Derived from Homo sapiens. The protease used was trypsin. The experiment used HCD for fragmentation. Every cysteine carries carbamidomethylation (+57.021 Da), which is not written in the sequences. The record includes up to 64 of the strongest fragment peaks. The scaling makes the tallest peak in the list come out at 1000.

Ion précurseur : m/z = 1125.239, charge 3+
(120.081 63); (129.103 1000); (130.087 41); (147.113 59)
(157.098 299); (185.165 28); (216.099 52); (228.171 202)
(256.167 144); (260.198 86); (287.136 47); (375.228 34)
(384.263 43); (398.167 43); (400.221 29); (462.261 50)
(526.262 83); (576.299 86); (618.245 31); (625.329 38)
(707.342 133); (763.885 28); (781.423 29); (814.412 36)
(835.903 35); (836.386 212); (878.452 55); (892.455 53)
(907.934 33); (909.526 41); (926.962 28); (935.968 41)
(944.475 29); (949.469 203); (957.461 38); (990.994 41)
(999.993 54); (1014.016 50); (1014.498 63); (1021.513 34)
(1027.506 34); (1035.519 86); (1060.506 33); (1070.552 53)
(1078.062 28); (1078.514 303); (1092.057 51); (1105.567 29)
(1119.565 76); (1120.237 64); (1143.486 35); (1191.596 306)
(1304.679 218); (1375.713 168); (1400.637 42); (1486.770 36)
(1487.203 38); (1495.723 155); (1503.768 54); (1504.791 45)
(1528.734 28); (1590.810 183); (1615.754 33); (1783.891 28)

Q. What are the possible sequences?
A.
1. [Carbamyl]-IVKPNGEKPDEFESGISQALLELEMNSDLK - 99%

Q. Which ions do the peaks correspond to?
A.
mz,ion
120.081,imm. F
129.103,a1
130.087,y1-NH3
147.113,y1
157.098,b1
216.099,internal SQ
228.171,a2
256.167,b2
260.198,y2
287.136,internal SQA
375.228,y3
384.263,b3
398.167,internal PNGE
400.221,internal ISQA
462.261,y4
526.262,internal PNGEK
576.299,y5
618.245,internal PDEFE
707.342,y6
763.885,b13++
781.423,b7
835.903,b15++
836.386,y7
892.455,b16++
909.526,b8
926.962,b17-H2O++
935.968,b17++
949.469,y8
990.994,b18-H2O++
999.993,b18++
1035.519,b19++
1060.506,y9-H2O
1078.514,y9
1092.057,b20++
1119.565,precursor-NH3+++
1191.596,y10
1304.679,y11
1375.713,y12
1487.203,y27-NH3++
1495.723,y27++
1503.768,y13
1590.810,y14
1783.891,b16